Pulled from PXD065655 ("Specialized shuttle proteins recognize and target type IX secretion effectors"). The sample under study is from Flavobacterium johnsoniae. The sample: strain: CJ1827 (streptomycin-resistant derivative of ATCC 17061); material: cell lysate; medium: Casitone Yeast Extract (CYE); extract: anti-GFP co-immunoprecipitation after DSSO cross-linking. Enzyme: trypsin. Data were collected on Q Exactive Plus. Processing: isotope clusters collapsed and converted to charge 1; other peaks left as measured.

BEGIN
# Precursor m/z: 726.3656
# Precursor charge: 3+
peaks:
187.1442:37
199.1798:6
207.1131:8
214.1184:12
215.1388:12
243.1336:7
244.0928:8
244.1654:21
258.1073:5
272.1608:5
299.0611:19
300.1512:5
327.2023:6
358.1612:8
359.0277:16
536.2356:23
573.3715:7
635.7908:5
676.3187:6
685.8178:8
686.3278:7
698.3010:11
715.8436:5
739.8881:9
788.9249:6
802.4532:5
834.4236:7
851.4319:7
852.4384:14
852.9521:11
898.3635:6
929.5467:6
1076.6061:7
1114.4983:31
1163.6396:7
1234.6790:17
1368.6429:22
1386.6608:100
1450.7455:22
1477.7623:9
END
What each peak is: 573.3715 y5, 929.5467 y9, 1076.6061 y10 +F, 1163.6396 y11 +S, 1234.6790 y12 +A, 1477.7623 y14 +DQ, 788.9249 y15++ +V, 852.9521 y17++ +GA
Assignment: GTNAEGAVDQASFDAGIANIKK
P(correct): 0.90
Other possibilities: none close
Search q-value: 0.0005
Organism: Flavobacterium johnsoniae
Neutral mass: 2176.075 Da